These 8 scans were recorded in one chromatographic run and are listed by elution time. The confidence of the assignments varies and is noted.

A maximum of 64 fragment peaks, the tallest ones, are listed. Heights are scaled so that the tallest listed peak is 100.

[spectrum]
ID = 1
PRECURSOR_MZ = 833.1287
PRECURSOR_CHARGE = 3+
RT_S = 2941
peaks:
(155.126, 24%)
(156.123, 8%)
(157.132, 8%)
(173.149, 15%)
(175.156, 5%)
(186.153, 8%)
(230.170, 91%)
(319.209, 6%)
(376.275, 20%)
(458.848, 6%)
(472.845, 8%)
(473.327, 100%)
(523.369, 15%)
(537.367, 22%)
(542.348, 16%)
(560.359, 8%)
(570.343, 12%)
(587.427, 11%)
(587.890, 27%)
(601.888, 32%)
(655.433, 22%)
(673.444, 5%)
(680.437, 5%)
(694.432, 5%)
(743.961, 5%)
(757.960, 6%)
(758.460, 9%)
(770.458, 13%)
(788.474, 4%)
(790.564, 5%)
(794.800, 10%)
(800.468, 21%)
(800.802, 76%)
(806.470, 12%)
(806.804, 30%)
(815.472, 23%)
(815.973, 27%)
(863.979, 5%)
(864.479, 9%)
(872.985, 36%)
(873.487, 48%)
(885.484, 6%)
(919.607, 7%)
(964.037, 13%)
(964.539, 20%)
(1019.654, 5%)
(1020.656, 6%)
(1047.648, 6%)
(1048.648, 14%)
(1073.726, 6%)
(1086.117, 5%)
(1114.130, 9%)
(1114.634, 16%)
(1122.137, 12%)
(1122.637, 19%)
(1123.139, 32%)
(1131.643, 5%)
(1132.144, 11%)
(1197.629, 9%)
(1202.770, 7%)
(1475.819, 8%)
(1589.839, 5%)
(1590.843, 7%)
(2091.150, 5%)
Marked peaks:
y1: 376.275
y2: 473.327
y3: 560.359
y4: 673.444
y5: 788.474
b1: 587.427
b2^2: 472.845
b3: 1073.726
b3^2: 537.367
b4: 1202.770
b4^2: 601.888
y3-H2O: 542.348
y4-H2O: 655.433
y5-H2O: 770.458
y6-H2O: 885.484
y9-H3PO4: 1197.629
b8-H3PO4^2: 806.470
b9-H3PO4^2: 863.979
b11-H3PO4^2: 964.037
p-H3PO4^3: 800.468
cleaved tag: 230.170
b9-H3PO4^2 M+1: 864.479
b11-H3PO4^2 M+1: 964.539
Proposed peptide: [TMT6plex]-K[TMT6plex]K[TMT6plex]EEPS[Phospho]QN[Deamidated]DISPK[TMT6plex]
Estimated probability: 80%
Alternatives: [TMT6plex]-K[TMT6plex]K[TMT6plex]EEPS[Phospho]Q[Deamidated]NDISPK[TMT6plex] [10%]

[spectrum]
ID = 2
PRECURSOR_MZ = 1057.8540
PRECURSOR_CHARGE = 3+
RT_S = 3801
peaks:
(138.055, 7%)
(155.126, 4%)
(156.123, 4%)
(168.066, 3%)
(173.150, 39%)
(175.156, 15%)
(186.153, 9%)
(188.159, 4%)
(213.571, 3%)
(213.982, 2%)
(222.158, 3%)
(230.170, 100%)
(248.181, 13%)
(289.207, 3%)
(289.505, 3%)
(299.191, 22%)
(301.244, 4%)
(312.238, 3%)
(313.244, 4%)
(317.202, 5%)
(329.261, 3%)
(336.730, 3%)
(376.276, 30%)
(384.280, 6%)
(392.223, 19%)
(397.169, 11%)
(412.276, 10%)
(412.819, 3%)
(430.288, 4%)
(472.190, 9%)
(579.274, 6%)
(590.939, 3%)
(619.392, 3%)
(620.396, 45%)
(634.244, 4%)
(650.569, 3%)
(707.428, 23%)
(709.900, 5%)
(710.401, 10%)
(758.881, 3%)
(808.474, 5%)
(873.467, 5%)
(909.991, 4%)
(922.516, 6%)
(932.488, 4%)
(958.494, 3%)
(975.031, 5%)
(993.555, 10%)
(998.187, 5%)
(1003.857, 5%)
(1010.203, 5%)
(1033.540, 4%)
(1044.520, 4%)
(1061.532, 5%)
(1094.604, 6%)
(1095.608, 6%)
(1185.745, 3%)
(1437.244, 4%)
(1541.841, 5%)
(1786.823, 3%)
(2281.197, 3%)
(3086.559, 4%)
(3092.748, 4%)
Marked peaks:
y1: 376.276
y3: 620.396
y4: 707.428
y5: 808.474
y6: 922.516
y7: 993.555
y8: 1094.604
b1: 397.169
b10^2: 758.881
b2-H3PO4: 412.276
b3-H2O: 579.274
b8-H3PO4: 932.488
b9-H3PO4: 1061.532
b10-H3PO4^2: 709.900
cleaved tag: 230.170
b10-H3PO4^2 M+1: 710.401
y8 M+1: 1095.608
Proposed peptide: [TMT6plex]-S[Phospho]ISGTSTSEK[TMT6plex]PNSM[Oxidation]DTANTSPFK[TMT6plex] isolated at M+1
Estimated probability: 70%
Alternatives: [TMT6plex]-SIS[Phospho]GTSTSEK[TMT6plex]PNSM[Oxidation]DTANTSPFK[TMT6plex] isolated at M+1 [5%]; [TMT6plex]-SISGTS[Phospho]TSEK[TMT6plex]PNSM[Oxidation]DTANTSPFK[TMT6plex] isolated at M+1 [5%]; [TMT6plex]-SISGT[Phospho]STSEK[TMT6plex]PNSM[Oxidation]DTANTSPFK[TMT6plex] isolated at M+1 [5%]

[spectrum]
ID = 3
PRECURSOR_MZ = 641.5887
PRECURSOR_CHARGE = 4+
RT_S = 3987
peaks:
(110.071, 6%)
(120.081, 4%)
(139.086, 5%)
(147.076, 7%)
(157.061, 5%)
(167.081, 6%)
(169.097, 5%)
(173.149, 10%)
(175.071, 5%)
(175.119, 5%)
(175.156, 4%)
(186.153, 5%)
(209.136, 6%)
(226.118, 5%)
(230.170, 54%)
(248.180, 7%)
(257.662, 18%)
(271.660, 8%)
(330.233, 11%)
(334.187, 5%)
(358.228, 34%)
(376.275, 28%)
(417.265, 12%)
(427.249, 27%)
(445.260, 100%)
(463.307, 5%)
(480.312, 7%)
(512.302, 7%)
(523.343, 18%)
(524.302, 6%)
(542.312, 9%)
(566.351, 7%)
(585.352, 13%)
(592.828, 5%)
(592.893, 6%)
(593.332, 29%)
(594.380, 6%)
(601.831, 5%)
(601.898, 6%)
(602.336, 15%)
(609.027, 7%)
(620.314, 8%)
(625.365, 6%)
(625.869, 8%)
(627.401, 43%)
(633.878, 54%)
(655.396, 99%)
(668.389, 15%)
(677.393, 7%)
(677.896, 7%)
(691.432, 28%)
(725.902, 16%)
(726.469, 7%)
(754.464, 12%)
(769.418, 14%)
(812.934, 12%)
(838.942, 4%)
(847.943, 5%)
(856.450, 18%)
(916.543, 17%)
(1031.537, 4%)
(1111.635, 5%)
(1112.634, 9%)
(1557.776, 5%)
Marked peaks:
y1: 376.275
y2: 523.343
y3: 594.380
y4: 691.432
y6: 916.543
y8^2: 585.352
y9^2: 633.878
b1: 358.228
b2: 445.260
b3: 542.312
b4: 655.396
b5: 754.464
y9-NH3^2: 625.365
y10-H3PO4^2: 668.389
y11-H3PO4^2: 725.902
y12-H3PO4^2: 769.418
y13-H3PO4^2: 812.934
y14-H3PO4^2: 856.450
b2-H2O: 427.249
b3-H2O: 524.302
a1: 330.233
a2: 417.265
a4: 627.401
a5: 726.469
int SS-CO: 147.076
int SS-H2O: 157.061
int PA: 169.097
int SS: 175.071
int PQ: 226.118
immonium F: 120.081
cleaved tag: 230.170
y9-NH3^2 M+1: 625.869
Proposed peptide: [TMT6plex]-QSPLVSSSDS[Phospho]PPRPQPAFK[TMT6plex]
Estimated probability: 95%

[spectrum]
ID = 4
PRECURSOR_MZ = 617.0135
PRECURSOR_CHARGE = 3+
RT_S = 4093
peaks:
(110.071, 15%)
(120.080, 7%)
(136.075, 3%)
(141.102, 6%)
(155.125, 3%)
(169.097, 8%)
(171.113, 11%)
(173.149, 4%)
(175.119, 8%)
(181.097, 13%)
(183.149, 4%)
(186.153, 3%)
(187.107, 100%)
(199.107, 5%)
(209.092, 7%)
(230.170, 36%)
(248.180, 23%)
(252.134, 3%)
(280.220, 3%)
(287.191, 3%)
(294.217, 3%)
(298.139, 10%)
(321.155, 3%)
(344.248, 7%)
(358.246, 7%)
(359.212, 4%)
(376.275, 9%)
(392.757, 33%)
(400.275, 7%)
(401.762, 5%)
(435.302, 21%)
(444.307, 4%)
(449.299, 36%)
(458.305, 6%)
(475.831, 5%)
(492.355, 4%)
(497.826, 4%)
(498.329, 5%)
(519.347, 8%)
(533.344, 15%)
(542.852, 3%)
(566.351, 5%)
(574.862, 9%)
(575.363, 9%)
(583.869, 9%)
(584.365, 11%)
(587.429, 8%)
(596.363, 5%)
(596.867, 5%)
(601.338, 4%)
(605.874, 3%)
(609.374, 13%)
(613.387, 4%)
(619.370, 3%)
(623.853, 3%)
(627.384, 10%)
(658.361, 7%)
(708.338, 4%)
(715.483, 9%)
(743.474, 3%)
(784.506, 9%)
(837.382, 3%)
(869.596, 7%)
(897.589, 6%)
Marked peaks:
y2: 187.107
b1: 587.429
b1^2: 294.217
b2: 715.483
b2^2: 358.246
y2-H2O: 169.097
b3-H3PO4: 784.506
b3-H3PO4^2: 392.757
b4-H3PO4: 897.589
b4-H3PO4^2: 449.299
b5-H3PO4^2: 497.826
b6-H3PO4^2: 533.344
b7-H3PO4^2: 583.869
b7-H2O^2: 623.853
b8-H3PO4^2: 627.384
int PT-CO: 171.113
int PT-H2O: 181.097
int PT: 199.107
cleaved tag: 230.170
b5-H3PO4^2 M+1: 498.329
b7-H3PO4^2 M+1: 584.365
Proposed peptide: [TMT6plex]-K[TMT6plex]QS[Phospho]LPATSIPTPA
Estimated probability: 99%

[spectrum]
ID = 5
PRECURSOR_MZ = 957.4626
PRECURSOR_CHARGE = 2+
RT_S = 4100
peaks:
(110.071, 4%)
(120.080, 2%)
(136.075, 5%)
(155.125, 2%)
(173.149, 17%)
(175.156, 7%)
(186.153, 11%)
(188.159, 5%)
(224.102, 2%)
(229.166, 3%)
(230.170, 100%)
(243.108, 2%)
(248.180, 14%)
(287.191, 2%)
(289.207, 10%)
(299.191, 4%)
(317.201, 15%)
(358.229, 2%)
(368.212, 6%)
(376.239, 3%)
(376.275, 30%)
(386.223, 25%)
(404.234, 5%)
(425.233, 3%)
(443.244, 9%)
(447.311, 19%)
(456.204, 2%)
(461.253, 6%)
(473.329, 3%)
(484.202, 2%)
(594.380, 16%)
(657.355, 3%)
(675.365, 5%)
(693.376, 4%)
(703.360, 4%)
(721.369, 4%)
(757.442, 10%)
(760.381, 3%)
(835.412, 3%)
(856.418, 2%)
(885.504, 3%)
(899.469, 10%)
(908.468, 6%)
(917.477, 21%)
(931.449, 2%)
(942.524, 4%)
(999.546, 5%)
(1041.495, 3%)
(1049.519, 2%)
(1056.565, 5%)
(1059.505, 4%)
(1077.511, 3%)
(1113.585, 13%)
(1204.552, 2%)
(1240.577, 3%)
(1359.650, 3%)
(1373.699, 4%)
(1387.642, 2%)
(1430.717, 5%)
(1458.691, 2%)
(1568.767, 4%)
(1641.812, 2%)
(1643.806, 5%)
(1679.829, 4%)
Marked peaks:
y1: 376.275
y2: 447.311
y3: 594.380
y4: 757.442
y5: 885.504
y6: 942.524
y7: 999.546
y8: 1056.565
y9: 1113.585
y11: 1373.699
y12: 1430.717
b1: 317.201
b2: 484.202
b2-H3PO4: 386.223
b3-H3PO4: 443.244
b5-H3PO4: 703.360
b6-H3PO4: 760.381
b9-H3PO4: 931.449
b10-H3PO4: 1059.505
a1: 289.207
a2: 456.204
p-H3PO4^2: 908.468
int GGQ: 243.108
immonium F: 120.080
immonium Y: 136.075
cleaved tag: 230.170
Proposed peptide: [TMT6plex]-SS[Phospho]GPYGGGGQYFAK[TMT6plex]
Estimated probability: 85%
Alternatives: [TMT6plex]-S[Phospho]SGPYGGGGQYFAK[TMT6plex] [10%]

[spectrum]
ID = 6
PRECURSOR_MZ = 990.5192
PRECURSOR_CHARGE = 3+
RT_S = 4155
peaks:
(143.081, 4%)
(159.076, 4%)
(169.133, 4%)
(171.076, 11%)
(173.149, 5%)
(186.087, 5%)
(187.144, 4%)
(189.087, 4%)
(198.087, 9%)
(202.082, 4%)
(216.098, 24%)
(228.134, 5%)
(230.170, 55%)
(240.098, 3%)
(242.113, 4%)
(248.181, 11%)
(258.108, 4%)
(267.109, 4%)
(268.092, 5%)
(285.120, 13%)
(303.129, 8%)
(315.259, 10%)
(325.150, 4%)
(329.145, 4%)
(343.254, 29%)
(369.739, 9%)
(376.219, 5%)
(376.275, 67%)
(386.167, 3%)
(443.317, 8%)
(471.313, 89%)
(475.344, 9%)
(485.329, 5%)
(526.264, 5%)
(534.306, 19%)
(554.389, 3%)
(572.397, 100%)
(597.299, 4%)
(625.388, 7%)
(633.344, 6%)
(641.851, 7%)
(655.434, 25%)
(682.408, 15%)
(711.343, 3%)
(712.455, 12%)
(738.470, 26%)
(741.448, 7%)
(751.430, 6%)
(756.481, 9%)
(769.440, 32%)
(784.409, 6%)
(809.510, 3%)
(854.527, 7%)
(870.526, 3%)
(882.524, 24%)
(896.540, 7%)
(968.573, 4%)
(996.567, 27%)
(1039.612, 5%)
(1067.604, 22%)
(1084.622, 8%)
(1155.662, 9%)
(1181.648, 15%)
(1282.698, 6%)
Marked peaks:
y1: 376.275
y2: 475.344
y3: 572.397
b1: 343.254
b2: 471.313
b4: 625.388
b5: 682.408
b6: 769.440
b7: 882.524
b8: 996.567
b9: 1067.604
b10: 1181.648
b11: 1282.698
y3-H2O: 554.389
y4-H3PO4: 655.434
y5-H3PO4: 756.481
b6-H2O: 751.430
a1: 315.259
a2: 443.317
a6: 741.448
a7: 854.527
a8: 968.573
a9: 1039.612
int AS: 159.076
int TS-H2O: 171.076
int NA: 186.087
int TS: 189.087
int NT-H2O: 198.087
int SN: 202.082
int NT: 216.098
int LN: 228.134
int NTS-H2O: 285.120
int NTS: 303.129
int PGGSLN: 526.264
cleaved tag: 230.170
Proposed peptide: [TMT6plex]-LQPGGSLNANTSNTIASTSATT[Phospho]PVK[TMT6plex] isolated at M+1
Estimated probability: 95%

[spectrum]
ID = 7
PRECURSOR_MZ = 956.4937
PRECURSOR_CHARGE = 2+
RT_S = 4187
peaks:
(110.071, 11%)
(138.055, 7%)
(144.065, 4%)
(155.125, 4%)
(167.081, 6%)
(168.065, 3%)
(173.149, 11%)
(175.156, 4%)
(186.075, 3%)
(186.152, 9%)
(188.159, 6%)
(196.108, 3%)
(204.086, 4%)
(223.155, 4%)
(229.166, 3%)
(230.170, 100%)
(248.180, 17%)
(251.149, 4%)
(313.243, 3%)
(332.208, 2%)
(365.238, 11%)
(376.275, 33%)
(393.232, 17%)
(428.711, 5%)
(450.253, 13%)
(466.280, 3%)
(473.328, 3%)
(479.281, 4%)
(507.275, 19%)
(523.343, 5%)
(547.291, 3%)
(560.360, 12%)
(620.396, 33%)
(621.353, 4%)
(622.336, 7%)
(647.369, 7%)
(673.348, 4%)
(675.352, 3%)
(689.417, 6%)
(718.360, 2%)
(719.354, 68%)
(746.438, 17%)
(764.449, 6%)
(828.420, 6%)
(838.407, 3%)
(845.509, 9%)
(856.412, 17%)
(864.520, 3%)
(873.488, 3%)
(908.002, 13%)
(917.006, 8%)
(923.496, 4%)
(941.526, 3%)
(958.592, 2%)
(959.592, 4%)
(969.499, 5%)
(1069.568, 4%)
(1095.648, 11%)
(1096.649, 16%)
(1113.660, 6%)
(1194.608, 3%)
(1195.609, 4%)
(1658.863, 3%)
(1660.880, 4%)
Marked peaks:
y1: 376.275
y2: 523.343
y3: 620.396
b1: 393.232
b2: 450.253
b3: 507.275
y4-H3PO4: 689.417
y5-H3PO4: 746.438
y6-H3PO4: 845.509
y7-H3PO4: 958.592
y8-H3PO4: 1095.648
b6-NH3: 838.407
a1: 365.238
a3: 479.281
immonium H: 110.071
cleaved tag: 230.170
y7-H3PO4 M+1: 959.592
y8-H3PO4 M+1: 1096.649
Proposed peptide: [TMT6plex]-YGGPNHIVGS[Phospho]PFK[TMT6plex] isolated at M+1
Estimated probability: 65%
Alternatives: something unlisted [35%]

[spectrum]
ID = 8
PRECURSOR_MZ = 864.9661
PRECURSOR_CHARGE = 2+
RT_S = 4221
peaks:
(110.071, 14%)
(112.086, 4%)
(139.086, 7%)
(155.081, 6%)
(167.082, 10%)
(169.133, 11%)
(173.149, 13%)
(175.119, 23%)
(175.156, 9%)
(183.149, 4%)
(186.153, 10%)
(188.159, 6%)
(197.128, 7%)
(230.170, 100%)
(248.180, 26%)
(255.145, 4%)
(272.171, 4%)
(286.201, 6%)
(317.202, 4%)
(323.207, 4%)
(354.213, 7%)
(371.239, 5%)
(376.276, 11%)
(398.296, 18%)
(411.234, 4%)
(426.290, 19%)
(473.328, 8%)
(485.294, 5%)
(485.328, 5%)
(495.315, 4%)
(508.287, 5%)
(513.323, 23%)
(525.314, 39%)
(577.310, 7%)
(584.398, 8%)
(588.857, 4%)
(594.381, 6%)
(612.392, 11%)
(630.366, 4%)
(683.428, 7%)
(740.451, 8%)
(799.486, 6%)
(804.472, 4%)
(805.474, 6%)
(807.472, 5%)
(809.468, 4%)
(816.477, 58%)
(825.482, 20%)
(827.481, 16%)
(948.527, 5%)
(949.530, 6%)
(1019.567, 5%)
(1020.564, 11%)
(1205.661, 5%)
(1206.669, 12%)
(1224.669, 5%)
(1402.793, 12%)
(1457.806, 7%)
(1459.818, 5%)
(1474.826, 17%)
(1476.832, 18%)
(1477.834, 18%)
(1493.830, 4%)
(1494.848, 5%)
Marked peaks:
y1: 175.119
y3: 371.239
y5: 525.314
b2: 426.290
b3: 513.323
b4: 612.392
b5: 683.428
b6: 740.451
b7: 827.481
y3-NH3: 354.213
y4-NH3: 411.234
y5-NH3: 508.287
y8-H3PO4: 804.472
y10-H3PO4: 948.527
y11-H3PO4: 1019.567
y13-H3PO4: 1205.661
b3-H2O: 495.315
b4-H2O: 594.381
b7-H2O: 809.468
a2: 398.296
a3: 485.328
a4: 584.398
a7: 799.486
immonium R-NH3: 112.086
cleaved tag: 230.170
Proposed peptide: [TMT6plex]-PVSVAGSPLS[Phospho]PGPVR
Estimated probability: 90%
Alternatives: [TMT6plex]-PVSVAGS[Phospho]PLSPGPVR [5%]

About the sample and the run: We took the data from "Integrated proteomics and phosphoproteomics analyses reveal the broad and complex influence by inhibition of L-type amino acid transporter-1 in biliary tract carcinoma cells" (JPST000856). This sample is of Homo sapiens origin. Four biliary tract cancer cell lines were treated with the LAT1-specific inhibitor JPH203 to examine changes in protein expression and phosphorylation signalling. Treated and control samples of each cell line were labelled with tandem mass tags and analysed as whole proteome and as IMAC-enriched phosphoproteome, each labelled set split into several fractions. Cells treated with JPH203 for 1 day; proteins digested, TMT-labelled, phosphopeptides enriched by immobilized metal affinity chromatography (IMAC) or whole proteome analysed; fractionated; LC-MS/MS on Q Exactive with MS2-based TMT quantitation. Sample details: strain: HuCCT1; material: biliary tract cancer cells; extract: IMAC phosphopeptide enrichment. Proteins were cut into peptides with trypsin. The spectra were recorded on Q Exactive.